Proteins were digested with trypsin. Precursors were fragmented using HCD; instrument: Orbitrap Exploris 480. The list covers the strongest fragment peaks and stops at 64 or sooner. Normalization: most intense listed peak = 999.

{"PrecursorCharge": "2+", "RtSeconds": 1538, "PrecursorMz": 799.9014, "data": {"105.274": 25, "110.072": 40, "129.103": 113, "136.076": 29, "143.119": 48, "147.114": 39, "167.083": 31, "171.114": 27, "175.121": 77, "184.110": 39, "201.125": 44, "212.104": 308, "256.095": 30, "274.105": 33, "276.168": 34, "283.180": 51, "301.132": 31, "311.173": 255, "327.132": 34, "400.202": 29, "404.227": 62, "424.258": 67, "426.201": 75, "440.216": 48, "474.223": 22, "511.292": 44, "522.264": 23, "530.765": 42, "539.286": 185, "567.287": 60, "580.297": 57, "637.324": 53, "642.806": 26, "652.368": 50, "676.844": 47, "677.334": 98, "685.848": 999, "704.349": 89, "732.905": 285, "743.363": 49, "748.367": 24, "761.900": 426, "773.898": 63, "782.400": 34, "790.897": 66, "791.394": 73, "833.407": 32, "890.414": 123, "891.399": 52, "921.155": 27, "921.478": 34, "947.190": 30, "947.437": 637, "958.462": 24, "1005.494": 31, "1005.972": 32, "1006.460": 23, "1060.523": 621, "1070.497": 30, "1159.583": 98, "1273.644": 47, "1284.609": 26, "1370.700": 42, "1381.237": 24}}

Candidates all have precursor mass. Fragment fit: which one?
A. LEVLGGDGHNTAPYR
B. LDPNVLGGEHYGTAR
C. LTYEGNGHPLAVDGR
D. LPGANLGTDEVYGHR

Answer: B
Matched b and y ion counts: 2 for A, 20 for B, 3 for C and 2 for D.

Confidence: 0.99
Assignments: imm H = 110.072; imm Y = 136.076; LG-CO internal = 143.119; LG internal = 171.114; y1 = 175.121; PN-CO internal = 184.110; a2 = 201.125; PN internal = 212.104; HY internal = 301.132; PNV internal = 311.173; DPN internal = 327.132; y4 = 404.227; PNVL internal = 424.258; DPNV internal = 426.201; b4 = 440.216; y9 2+ = 474.223; a5 = 511.292; b5-NH3 = 522.264; y10 2+ = 530.765; b5 = 539.286; y5 = 567.287; y11 2+ = 580.297; y12 2+ = 637.324; b6 = 652.368; y13-H2O 2+ = 676.844; b13 2+ = 677.334; y13 2+ = 685.848; y6 = 704.349; y14 2+ = 743.363; prec-H2O 2+ = 790.897; prec-NH3 2+ = 791.394; y7 = 833.407; y8 = 890.414; y9 = 947.437; y10 = 1060.523; y11 = 1159.583; y12 = 1273.644; y13 = 1370.700